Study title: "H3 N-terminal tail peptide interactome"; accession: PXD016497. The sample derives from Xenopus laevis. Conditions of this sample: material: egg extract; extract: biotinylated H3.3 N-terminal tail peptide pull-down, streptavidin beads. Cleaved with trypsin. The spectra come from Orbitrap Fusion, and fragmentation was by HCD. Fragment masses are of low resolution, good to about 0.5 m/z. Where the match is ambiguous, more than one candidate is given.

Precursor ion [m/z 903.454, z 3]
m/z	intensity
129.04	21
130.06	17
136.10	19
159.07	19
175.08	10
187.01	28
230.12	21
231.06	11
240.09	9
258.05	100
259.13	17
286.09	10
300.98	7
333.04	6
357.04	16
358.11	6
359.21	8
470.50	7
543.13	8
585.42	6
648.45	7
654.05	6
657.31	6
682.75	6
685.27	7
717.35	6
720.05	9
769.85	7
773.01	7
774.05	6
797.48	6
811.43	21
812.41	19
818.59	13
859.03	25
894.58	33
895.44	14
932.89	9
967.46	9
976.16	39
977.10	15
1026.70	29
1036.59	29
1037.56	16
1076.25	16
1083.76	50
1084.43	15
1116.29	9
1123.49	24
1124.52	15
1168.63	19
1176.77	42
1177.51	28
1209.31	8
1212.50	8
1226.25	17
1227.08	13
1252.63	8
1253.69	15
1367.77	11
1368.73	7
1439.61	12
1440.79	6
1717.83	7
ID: AWVWNTYADYADESPKPELLAIR
Confidence in the match: 99%
Mods: none; Calculated mass: 2707.3282 Da; Order not shown by the fragments: A1-W2, D9-Y10, P17-E18, A21-I22
Annotated peaks:
129.04	21	?
130.06	17	?
136.10	19	Imm-Y
159.07	19	Imm-W
175.08	10	y1
187.01	28	?
230.12	21	a2
231.06	11	?
240.09	9	b2-H2O
258.05	100	b2
259.13	17	?
286.09	10	?
300.98	7	?
333.04	6	?
357.04	16	b3
358.11	6	?
359.21	8	y3
470.50	7	y8 2+
543.13	8	b4
585.42	6	y5
648.45	7	?
654.05	6	?
657.31	6	b5
682.75	6	?
685.27	7	?
717.35	6	?
720.05	9	y13 2+
769.85	7	?
773.01	7	?
774.05	6	?
797.48	6	?
811.43	21	y7
812.41	19	?
818.59	13	?
859.03	25	y15 2+
894.58	33	y16 2+
895.44	14	?
932.89	9	?
967.46	9	y17-NH3 2+ or y17-H2O 2+
976.16	39	y17 2+
977.10	15	?
1026.70	29	y18 2+
1036.59	29	y9
1037.56	16	y9 isotope
1076.25	16	?
1083.76	50	y19 2+
1084.43	15	?
1116.29	9	?
1123.49	24	y10
1124.52	15	y10 isotope
1168.63	19	?
1176.77	42	y20 2+
1177.51	28	?
1209.31	8	?
1212.50	8	?
1226.25	17	y21 2+
1227.08	13	?
1252.63	8	y11
1253.69	15	?
1367.77	11	y12
1368.73	7	y12 isotope
1439.61	12	?
1440.79	6	?
1717.83	7	?